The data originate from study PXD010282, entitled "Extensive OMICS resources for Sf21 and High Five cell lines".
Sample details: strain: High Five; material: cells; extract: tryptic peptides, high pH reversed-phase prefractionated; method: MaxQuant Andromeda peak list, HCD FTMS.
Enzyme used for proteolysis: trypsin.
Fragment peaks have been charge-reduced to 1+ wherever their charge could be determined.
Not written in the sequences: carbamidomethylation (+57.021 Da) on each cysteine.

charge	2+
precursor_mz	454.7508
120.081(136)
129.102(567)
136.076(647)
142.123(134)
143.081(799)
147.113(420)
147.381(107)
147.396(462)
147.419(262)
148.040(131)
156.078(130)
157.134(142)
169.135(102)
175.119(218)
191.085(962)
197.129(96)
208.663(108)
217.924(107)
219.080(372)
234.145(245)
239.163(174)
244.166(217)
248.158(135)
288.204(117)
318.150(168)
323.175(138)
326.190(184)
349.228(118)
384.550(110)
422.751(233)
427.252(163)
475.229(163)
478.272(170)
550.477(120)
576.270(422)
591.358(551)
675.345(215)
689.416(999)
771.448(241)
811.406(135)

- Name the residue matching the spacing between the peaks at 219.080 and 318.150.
  A gap of 99.070 fits valine (V), residue mass 99.068.

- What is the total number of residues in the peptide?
  Length: 8 residues.

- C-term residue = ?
  It is lysine (K).

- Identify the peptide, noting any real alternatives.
  M(ox)AVIMLSK
Estimated confidence: 0.98
Runners-up: none in contention

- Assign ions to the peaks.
  129.10 = y(1)-H2O+, 147.11 = y(1)+, 191.09 = a(2)+, 219.08 = b(2)+, 234.15 = y(2)+, 318.15 = b(3)+, 422.75 = p-CH4SO++, 478.27 = y(4)+, 591.36 = y(5)+, 675.35 = b(6)+

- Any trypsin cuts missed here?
  No missed sites.

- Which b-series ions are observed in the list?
  b2, b3 and b6.